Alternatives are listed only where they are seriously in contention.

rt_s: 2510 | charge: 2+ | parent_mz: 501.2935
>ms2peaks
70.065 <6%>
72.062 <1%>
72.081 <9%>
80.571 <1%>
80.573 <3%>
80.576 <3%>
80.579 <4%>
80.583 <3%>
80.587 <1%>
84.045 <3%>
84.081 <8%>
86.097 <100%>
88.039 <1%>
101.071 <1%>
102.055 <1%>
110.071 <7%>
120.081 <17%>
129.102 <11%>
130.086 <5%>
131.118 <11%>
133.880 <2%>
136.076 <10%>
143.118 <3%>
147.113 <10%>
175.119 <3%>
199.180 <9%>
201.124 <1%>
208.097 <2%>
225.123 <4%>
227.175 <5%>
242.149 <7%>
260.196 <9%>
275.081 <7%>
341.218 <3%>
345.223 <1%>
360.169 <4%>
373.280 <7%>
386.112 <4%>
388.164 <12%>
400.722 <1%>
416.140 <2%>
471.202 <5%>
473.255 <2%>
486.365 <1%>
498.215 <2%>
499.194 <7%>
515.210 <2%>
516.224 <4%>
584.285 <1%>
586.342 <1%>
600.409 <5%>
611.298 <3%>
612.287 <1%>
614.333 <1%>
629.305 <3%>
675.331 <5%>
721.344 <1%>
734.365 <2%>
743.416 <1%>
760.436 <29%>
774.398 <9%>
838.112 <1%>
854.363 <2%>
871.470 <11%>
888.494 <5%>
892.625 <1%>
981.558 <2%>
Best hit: IQC(cam)NILLK
Est. probability: 99%
Modifications: carbamidomethylation on C3
Calculated monoisotopic mass: 1000.5739 Da
Error: -1.5 ppm
Matched intensity: 67%
Bonds covered: 7 of 7
Source protein: cGMP-dependent protein kinase 1 (cGK1, E7BBH9)
Residues: 713-720
Organism: Schistosoma mansoni
Peak identities:
  84.045 imm. Q-NH3
  84.081 imm. K-NH3
  86.097 imm. L/I
  101.071 imm. Q
  129.102 y1-H2O
  130.086 y1-NH3
  147.113 y1
  199.180 internal IL-CO
  225.123 b2-NH3
  227.175 internal IL
  242.149 b2
  260.196 y2
  275.081 internal C(cam)N
  341.218 internal NIL
  373.280 y3
  388.164 internal C(cam)NI
  486.365 y4
  498.215 b4-H2O
  499.194 b4-NH3
  516.224 b4
  600.409 y5
  611.298 b5-H2O
  612.287 b5-NH3
  629.305 b5
  743.416 y6-NH3
  760.436 y6
  871.470 y7-NH3
  888.494 y7

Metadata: The sample was sourced from Schistosoma mansoni. Reanalysis of shotgun proteomics data from dissected esophageal fragments of adult Schistosoma mansoni worms, aimed at characterising esophageal gland proteins (such as MEG proteins) as potential vaccine antigens. The original design compared esophageal fragments with the posterior male body as a reference proteome. Sample details: material: esophageal fragment of adult worm; time: adult, 45 days after mouse infection. The sample was digested using trypsin. Instrument used: Q Exactive HF.